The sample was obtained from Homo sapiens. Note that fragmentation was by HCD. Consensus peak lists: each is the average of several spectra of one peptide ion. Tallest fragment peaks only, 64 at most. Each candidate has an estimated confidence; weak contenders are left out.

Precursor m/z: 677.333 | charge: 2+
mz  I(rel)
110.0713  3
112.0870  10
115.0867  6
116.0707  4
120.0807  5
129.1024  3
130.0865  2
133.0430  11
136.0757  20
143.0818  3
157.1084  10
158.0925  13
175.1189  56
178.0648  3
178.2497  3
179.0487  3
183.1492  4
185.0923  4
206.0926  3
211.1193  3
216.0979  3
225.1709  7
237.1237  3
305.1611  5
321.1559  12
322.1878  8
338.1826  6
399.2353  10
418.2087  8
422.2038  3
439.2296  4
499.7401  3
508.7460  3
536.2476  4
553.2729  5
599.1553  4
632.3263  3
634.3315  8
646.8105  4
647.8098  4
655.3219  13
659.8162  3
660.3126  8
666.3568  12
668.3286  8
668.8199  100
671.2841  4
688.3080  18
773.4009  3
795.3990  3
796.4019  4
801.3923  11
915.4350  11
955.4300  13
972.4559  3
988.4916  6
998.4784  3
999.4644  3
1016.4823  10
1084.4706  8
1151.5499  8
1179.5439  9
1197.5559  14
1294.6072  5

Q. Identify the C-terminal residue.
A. Arginine (R).

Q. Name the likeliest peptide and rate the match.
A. RLEC(cam)EINTYR
Match probability: 0.99

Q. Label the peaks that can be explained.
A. 112.09 [immonium R-NH3]; 133.04 [immonium C(cam)]; 136.08 [immonium Y]; 157.11 [y(1)-H2O]; 158.09 [y(1)-NH3]; 175.12 [y(1)]; 216.10 [int(NT)]; 321.16 [y(2)-NH3]; 338.18 [y(2)]; 399.24 [b(3)]; 422.20 [y(3)-NH3]; 439.23 [y(3)]; 499.74 [b(8)-H2O^2]; 508.75 [b(8)^2]; 536.25 [y(4)-NH3]; 553.27 [y(4)]; 660.31 [a(5)]; 666.36 [y(5)]; 668.33 [prec-H2O^2]; 668.82 [prec-NH3^2]; 671.28 [b(5)-NH3]; 688.31 [b(5)]; 773.40 [a(6)]; 795.40 [y(6)]; 801.39 [b(6)]; 915.44 [b(7)]; 955.43 [y(7)]; 988.49 [a(8)]; 998.48 [b(8)-H2O]; 999.46 [b(8)-NH3]; 1016.48 [b(8)]; 1084.47 [y(8)]; 1151.55 [a(9)]; 1179.54 [b(9)]; 1197.56 [y(9)]